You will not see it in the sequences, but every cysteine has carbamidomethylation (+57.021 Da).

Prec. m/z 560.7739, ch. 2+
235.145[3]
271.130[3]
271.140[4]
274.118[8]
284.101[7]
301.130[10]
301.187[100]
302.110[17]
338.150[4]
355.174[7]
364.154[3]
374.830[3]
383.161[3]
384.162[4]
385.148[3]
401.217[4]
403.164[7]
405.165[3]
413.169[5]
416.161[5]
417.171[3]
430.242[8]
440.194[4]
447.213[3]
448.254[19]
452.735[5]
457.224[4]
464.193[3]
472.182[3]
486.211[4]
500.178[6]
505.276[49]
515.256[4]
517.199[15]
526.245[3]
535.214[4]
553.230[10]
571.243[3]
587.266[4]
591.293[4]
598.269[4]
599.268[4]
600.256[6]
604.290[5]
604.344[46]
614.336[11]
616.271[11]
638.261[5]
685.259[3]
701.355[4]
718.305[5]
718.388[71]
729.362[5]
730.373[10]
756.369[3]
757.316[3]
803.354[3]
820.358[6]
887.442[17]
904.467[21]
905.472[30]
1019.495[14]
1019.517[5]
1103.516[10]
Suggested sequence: TDWNVGFPGK - 99%
Mods: none; Molecular formula: C52H73N13O15; Calculated mass: 1119.5349 Da; Precursor error: -1.5 ppm; Share of listed intensity explained: 63%; Bonds covered: 7 of 9; Protein: Uncharacterized J domain-containing protein C63.03 (SPCC63.03, Q9Y7T0); Protein positions: 81-90; Organism: Schizosaccharomyces pombe
Interpreted peaks:
- 271.140: internal-NVG
- 301.130: internal-WN
- 301.187: y3
- 385.148: b3-18
- 401.217: internal-VGFP
- 403.164: b3
- 430.242: y4-18
- 448.254: y4
- 452.735: y8^2
- 500.178: b4-17
- 505.276: y5
- 517.199: b4
- 604.344: y6
- 616.271: b5
- 701.355: y7-17
- 718.388: y7
- 820.358: b7
- 887.442: y8-17
- 904.467: y8
- 1019.495: y9

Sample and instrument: Species of origin: Schizosaccharomyces pombe 927. Conditions of this sample: material: mitochondria; extract: anti-cMyc immunoprecipitate. Proteins were subjected to digestion with trypsin. For these measurements the instrument was timsTOF Pro.